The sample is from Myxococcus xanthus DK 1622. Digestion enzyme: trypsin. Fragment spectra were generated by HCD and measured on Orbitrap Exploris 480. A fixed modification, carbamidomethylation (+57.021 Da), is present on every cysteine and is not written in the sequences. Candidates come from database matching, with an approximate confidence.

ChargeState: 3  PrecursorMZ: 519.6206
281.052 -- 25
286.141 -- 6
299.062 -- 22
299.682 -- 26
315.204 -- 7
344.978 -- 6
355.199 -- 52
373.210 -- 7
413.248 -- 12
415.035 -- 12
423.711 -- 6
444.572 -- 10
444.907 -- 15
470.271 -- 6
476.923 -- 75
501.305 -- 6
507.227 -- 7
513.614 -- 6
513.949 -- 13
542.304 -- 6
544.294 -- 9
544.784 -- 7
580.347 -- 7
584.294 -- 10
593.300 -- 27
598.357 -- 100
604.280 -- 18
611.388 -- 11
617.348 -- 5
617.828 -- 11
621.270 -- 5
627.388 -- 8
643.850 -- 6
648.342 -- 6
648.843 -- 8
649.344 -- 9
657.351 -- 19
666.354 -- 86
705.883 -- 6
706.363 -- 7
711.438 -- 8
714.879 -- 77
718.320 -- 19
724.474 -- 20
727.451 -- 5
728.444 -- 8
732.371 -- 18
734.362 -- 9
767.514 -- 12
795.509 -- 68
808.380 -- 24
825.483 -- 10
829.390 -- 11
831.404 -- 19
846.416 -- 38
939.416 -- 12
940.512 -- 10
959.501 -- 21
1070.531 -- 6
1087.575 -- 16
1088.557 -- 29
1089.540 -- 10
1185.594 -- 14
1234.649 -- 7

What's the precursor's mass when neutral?
From (m/z − 1.00728) × 3 we get 1555.840 Da.

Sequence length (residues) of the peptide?
The peptide has 13 residues.

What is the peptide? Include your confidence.
- KPPFFDNLPKEPK (confidence 99%)

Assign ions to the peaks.
y5++: 299.682
y3-H2O: 355.199
y3: 373.210
y7++: 413.248
b7++: 423.711
y11+++: 444.572
y11+++ isotope: 444.907
b4: 470.271
y12+++: 476.923
y4: 501.305
internal PFFD: 507.227
prec-H2O+++: 513.614
prec-NH3+++: 513.949
y9++: 544.294
y5-H2O: 580.347
y5: 598.357
internal PPFFD: 604.280
b5: 617.348
y10++: 617.828
internal PFFDN: 621.270
b11-H2O++: 648.342
b11-NH3++: 648.843
b11-NH3++ isotope: 649.344
b11++: 657.351
y11++: 666.354
b12++: 705.883
y12-NH3++: 706.363
y6: 711.438
y12++: 714.879
internal PPFFDN: 718.320
b6: 732.371
y7: 825.483
b7-NH3: 829.390
b7: 846.416
y8: 940.512
b8: 959.501
y9: 1087.575
y10: 1234.649
Likely also present: RIEIVLAPK [z=2] - y3 315.204, b5 611.388, b6 724.474, b7 795.509